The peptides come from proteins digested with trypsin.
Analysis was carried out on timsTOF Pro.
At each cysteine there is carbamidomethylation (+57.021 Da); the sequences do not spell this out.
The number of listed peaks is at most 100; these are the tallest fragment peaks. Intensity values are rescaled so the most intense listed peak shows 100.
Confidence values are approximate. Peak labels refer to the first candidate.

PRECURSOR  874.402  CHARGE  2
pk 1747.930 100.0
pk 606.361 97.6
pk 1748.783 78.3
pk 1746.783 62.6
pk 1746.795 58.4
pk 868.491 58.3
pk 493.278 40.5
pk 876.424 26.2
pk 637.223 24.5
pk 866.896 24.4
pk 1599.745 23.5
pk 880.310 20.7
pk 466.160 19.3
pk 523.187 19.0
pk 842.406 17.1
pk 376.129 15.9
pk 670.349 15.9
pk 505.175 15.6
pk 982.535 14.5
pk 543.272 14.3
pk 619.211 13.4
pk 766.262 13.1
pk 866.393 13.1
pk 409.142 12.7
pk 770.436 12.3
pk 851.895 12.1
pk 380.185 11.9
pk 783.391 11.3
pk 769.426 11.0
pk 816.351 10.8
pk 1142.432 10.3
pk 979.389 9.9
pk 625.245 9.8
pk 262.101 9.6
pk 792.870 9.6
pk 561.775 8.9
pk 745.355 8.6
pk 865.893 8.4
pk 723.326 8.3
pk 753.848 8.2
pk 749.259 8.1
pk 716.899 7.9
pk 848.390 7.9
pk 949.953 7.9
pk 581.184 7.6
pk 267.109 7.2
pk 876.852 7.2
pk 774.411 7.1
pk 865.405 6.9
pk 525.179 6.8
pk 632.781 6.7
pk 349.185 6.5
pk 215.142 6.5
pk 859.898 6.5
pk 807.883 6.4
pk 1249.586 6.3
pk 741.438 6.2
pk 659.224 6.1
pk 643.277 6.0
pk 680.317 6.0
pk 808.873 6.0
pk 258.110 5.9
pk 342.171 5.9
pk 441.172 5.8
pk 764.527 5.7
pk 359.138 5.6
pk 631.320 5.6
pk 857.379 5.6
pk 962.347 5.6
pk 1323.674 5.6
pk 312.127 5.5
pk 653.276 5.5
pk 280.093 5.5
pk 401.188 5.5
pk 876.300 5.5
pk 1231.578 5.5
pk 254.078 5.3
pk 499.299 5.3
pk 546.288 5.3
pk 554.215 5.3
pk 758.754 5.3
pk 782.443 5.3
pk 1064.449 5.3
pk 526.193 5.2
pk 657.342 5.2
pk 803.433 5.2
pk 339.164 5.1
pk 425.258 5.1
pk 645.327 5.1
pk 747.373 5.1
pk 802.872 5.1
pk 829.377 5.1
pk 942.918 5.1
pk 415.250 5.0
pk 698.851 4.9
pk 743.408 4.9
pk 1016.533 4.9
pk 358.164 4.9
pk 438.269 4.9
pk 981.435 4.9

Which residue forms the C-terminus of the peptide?
E (glutamate).

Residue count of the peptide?
Its length is 16 residues.

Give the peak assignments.
215.142 -> a2, 262.101 -> y3, 376.129 -> int NGGM[Oxidation], 409.142 -> y4, 466.160 -> y5, 493.278 -> b4, 505.175 -> y6-H2O, 523.187 -> y6, 606.361 -> b5, 619.211 -> y7-H2O, 637.223 -> y7, 766.262 -> y8, 769.426 -> b6, 842.406 -> parent-CH4SO++, 865.405 -> parent-H2O++, 865.893 -> parent-NH3++, 866.393 -> parent-NH3++ iso1, 866.896 -> parent-NH3++ iso2, 868.491 -> b7, 880.310 -> y9, 962.347 -> y10-NH3, 979.389 -> y10, 982.535 -> b8, 1142.432 -> y11

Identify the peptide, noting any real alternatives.
LEHLLYVNENGGM[Oxidation]GGE
Reliability: high, 99%

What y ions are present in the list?
y3, y4, y5, y6, y7, y8, y9, y10 and y11.